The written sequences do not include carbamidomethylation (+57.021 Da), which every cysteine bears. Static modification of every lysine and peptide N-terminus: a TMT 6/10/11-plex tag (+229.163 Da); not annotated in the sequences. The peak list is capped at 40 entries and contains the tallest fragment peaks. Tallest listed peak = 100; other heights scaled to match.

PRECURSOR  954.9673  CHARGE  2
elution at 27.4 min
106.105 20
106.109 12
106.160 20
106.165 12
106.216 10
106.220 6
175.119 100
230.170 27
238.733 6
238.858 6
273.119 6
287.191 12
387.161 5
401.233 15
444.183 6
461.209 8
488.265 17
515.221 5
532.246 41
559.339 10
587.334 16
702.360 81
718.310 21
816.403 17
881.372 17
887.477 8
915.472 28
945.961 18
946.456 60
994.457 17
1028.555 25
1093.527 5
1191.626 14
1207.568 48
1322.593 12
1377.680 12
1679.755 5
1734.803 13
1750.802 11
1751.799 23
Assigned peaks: y1 +R = 175.119 | y4 +GND = 461.209 | y5 +A = 532.246 | y7 +GE = 718.310 | y8 +Y = 881.372 | y9 +L = 994.457 | y10 +V = 1093.527 | y11 +N = 1207.568 | y12 +D = 1322.593 | b1 +G = 287.191 | b2 +N = 401.233 | b3 +S = 488.265 | b4 +V = 587.334 | b5 +D = 702.360 | b6 +N = 816.403 | b7 +V = 915.472 | b8 +L = 1028.555 | b9 +Y = 1191.626 | b11 +GE = 1377.680 | b15 = 1734.803 | y2-NH3 = 273.119 | y3-NH3 = 387.161 | y4-NH3 = 444.183 | y5-NH3 = 515.221 | a4 = 559.339 | a7 = 887.477 | p-H2O^2+ = 945.961 | p-NH3^2+ = 946.456 | whole tag = 230.170
Call: GNSVDNVLYGEAGNDR
Probability correct: 99%
Runners-up: none
Modified residues: only the fixed ones; Precursor mass error: +1.3 ppm; Explained intensity: 84%; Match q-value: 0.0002; Residues the ladder does not order: G10-E11, G13-D15

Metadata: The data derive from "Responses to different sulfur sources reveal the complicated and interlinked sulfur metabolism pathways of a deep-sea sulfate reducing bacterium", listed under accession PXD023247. The material is from Oceanidesulfovibrio marinus. Conditions of this sample: run type: fraction series; strain: CS1; material: cells. The proteins were cleaved with trypsin. The instrument was Q Exactive Plus, and the fragmentation method was HCD.